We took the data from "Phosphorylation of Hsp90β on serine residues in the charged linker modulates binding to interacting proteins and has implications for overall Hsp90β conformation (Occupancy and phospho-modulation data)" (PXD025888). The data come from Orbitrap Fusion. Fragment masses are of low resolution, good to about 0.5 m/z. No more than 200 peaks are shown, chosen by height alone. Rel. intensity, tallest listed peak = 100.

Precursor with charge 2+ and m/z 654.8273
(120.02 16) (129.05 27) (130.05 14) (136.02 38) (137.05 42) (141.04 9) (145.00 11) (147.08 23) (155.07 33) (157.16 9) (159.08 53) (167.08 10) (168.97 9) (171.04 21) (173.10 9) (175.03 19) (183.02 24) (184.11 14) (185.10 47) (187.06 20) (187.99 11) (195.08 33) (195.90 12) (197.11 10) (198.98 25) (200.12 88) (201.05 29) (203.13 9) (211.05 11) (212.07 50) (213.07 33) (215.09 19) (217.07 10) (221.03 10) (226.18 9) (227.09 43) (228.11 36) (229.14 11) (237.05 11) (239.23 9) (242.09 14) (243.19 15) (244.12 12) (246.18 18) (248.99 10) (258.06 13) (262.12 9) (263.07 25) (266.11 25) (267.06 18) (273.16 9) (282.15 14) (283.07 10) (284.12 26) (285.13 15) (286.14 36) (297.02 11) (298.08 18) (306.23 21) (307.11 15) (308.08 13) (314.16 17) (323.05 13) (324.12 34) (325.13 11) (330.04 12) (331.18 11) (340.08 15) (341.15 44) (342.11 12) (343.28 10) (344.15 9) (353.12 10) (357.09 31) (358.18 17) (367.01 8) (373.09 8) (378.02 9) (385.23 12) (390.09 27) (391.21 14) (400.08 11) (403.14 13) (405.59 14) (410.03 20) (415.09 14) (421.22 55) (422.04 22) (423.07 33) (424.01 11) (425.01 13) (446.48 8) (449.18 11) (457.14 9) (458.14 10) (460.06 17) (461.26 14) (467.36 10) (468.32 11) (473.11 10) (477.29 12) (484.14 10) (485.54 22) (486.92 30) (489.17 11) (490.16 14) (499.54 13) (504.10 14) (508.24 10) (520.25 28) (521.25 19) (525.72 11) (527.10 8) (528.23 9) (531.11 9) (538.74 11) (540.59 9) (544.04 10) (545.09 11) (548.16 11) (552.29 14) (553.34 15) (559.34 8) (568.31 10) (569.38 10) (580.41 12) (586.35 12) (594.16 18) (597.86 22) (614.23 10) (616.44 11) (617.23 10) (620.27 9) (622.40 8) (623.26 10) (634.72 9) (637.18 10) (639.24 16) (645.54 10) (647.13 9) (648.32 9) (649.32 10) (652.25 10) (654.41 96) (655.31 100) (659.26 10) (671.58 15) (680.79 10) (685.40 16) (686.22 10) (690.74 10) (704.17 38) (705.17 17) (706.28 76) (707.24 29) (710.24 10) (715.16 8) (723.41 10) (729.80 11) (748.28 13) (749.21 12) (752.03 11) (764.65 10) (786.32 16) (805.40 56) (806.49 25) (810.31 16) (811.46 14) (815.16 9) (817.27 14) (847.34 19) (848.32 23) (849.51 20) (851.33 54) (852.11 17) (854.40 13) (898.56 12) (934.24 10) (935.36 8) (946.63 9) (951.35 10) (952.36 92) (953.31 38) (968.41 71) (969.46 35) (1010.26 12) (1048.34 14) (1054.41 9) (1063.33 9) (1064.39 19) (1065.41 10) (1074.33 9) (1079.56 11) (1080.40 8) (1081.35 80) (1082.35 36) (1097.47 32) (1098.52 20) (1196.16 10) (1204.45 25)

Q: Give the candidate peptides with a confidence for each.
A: NPEYVWVHEK(+8.01) (high)

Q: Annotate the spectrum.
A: 136.02 immonium Y, 137.05 y(1)-H2O, 155.07 y(1), 159.08 immonium W, 195.08 b(2)-NH3, 212.07 b(2), 284.12 y(2), 324.12 b(3)-NH3, 341.15 b(3), 421.22 y(3), 504.10 b(4), 520.25 y(4), 706.28 y(5), 707.24 y(5) 13C, 805.40 y(6), 806.49 y(6) 13C, 968.41 y(7), 969.46 y(7) 13C, 1097.47 y(8), 1098.52 y(8) 13C

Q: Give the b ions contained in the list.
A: b2, b3 and b4.